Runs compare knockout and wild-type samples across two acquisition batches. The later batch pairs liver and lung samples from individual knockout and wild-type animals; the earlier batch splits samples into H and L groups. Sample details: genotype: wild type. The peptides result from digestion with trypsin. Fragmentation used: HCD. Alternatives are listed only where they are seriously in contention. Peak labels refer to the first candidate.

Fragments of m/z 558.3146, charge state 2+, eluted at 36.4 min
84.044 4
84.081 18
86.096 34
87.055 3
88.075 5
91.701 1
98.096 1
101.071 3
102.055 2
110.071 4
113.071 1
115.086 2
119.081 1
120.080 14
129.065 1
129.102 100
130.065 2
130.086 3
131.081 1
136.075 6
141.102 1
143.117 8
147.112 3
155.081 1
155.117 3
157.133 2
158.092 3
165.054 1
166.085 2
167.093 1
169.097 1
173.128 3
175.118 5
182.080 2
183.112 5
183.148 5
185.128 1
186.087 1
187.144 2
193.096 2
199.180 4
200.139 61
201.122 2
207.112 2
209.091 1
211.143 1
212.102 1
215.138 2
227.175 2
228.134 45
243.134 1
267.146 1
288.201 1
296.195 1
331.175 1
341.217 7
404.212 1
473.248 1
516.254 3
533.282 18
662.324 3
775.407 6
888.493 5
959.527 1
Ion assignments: 175.118: y1+ +R, 533.282: y5+, 267.146: y5++, 662.324: y6+ +E, 775.407: y7+ +I, 888.493: y8+ +I, 959.527: y9+ +A, 228.134: b2+ +[Carbamidomethyl]-VA, 341.217: b3+ +I, 158.092: y1-NH3+, 516.254: y5-NH3+, 129.102: a1+, 200.139: a2+, 155.081: int PG, 157.133: int AI-CO, 185.128: int AI, 199.180: int II-CO, 212.102: int PGG, 215.138: int IE-CO, 227.175: int II, 243.134: int IE, 84.044: imm E-H2O, 86.096: imm L/I, 102.055: imm E, 120.080: imm F
Suggested sequence: [Carbamidomethyl]-VAIIEPGGFR
Certainty: 0.85
Molecular formula: C51H82N14O14
Calculated monoisotopic mass: 1114.6135 Da
Mass error: +1.0 ppm
Bond coverage: 6 of 9
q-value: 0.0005
Observed mass: 1114.615 Da